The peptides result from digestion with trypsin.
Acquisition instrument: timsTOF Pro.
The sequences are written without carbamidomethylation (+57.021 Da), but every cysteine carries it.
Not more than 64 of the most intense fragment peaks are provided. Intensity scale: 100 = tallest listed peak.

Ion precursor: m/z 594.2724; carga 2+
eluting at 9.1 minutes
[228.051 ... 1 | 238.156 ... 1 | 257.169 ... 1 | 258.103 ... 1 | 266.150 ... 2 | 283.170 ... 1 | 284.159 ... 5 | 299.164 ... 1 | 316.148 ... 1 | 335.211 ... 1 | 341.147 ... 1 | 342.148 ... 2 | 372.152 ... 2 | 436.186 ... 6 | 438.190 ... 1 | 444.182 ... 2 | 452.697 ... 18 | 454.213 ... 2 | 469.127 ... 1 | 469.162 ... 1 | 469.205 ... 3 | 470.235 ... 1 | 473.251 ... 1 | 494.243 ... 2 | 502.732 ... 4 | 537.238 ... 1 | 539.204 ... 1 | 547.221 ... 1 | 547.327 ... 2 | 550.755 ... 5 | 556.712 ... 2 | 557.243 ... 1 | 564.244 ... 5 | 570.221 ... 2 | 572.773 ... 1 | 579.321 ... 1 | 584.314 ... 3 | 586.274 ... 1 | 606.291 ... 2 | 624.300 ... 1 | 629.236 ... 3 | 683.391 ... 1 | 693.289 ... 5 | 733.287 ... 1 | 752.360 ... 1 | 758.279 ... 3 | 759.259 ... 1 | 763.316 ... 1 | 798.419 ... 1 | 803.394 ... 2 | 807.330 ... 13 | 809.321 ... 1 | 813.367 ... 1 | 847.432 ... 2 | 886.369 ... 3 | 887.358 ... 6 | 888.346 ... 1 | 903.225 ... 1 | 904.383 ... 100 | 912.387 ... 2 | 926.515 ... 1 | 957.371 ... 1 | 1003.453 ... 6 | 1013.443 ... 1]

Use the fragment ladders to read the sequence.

The neutral mass is 1186.530 Da for the 2+ precursor at m/z 594.2724.

y fragments, read from the C-terminus, starting with one water and one proton (19.018):
y 436.186: +417.168 = an unread stretch
y 564.244: +128.058 = Q
y 693.289: +129.045 = E
y 807.330: +114.041 = N
y 904.383: +97.053 = P
y 1003.453: +99.070 = V
Whole peptide (MH+) minus the last y ion: 184.08 = a gap that may be P + S (this step gives no order)

b ladder from the N-terminus, baseline proton = 1.007:
b 284.159: +283.152 = a gap that may be P + W (this step gives no order)
b 624.300: +340.141 = an unread stretch
b 752.360: +128.060 = Q
b 912.387: +160.027 = C(+57.02)
Subtract the last b ion from the whole peptide (MH+, less water): 257.14 = a gap that may be E + K, or R + T (this step gives no order)

What the steps support is <184.08>VPNEQC<257.14>; they leave the rest open.

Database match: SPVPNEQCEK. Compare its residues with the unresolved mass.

- SP: calculated 184.085, observed 184.08
- EK: calculated 257.138, observed 257.14
The whole peptide comes to 1186.529 Da, against 1186.530 measured.

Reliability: 99%
Peak labels:
| m/z | ion |
|---|---|
| 266.15 | b3-18 |
| 284.16 | b3 |
| 341.15 | internal PNE |
| 372.15 | internal NEQ |
| 436.19 | y3 |
| 444.18 | y7-17^2 |
| 452.70 | y7^2 |
| 469.21 | internal PNEQ |
| 547.22 | y4-17 |
| 550.76 | y9^2 |
| 564.24 | y4 |
| 606.29 | b6-18 |
| 624.30 | b6 |
| 629.24 | internal PNEQC |
| 693.29 | y5 |
| 752.36 | b7 |
| 758.28 | internal PNEQCE |
| 807.33 | y6 |
| 886.37 | y7-18 |
| 887.36 | y7-17 |
| 904.38 | y7 |
| 912.39 | b8 |
| 1003.45 | y8 |